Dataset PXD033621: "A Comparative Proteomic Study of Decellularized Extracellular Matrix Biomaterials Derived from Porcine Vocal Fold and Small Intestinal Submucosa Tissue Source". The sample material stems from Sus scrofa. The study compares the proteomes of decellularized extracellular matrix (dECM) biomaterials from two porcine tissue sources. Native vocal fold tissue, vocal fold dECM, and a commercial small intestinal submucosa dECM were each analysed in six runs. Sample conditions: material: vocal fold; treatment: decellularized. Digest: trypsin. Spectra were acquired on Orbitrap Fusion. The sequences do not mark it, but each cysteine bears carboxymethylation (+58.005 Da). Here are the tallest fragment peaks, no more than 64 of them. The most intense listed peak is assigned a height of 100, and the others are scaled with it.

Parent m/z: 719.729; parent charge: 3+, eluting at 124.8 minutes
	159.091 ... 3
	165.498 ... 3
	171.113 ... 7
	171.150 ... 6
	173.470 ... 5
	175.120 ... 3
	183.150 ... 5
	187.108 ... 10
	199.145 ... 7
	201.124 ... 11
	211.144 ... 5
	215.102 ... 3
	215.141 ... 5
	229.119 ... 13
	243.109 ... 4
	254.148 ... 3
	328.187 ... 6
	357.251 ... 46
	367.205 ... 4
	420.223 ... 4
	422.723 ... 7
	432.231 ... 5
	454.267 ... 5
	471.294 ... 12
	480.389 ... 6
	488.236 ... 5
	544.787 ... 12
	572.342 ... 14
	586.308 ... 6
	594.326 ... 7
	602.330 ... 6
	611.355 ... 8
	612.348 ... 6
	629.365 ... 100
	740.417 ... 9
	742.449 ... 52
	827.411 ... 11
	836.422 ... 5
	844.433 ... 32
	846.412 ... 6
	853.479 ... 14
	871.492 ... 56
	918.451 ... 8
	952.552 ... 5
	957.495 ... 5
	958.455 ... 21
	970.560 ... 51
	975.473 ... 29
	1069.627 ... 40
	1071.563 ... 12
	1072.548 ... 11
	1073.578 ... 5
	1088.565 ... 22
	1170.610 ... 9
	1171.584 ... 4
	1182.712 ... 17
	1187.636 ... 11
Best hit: AVFNGLNQMIVVELGTNPLK
Conf.: 99%
Other contenders: nothing close
Calculated mass: 2156.1664 Da
Bonds covered: 13 of 19
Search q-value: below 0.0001
Precursor neutral mass: 2156.165 Da
Order not fixed by the main ion series: A1-V2, F3-N4, G5-L6, N7-Q8, P18-K20
Peak annotations:
171.113  b2
171.150  int. VV-CO
183.150  int. PL-CO
199.145  int. VV
201.124  int. VE-CO
211.144  int. PL
229.119  int. VE
243.109  int. NQ
328.187  int. VVE
357.251  y3
432.231  b4
454.267  y4-NH3
471.294  y4
572.342  y5
602.330  b6
611.355  y6-H2O
629.365  y6
742.449  y7
827.411  b8-NH3
844.433  b8
853.479  y8-H2O
871.492  y8
952.552  y9-H2O
958.455  b9-NH3
970.560  y9
975.473  b9
1069.627  y10
1088.565  b10
1170.610  b11-NH3
1182.712  y11
1187.636  b11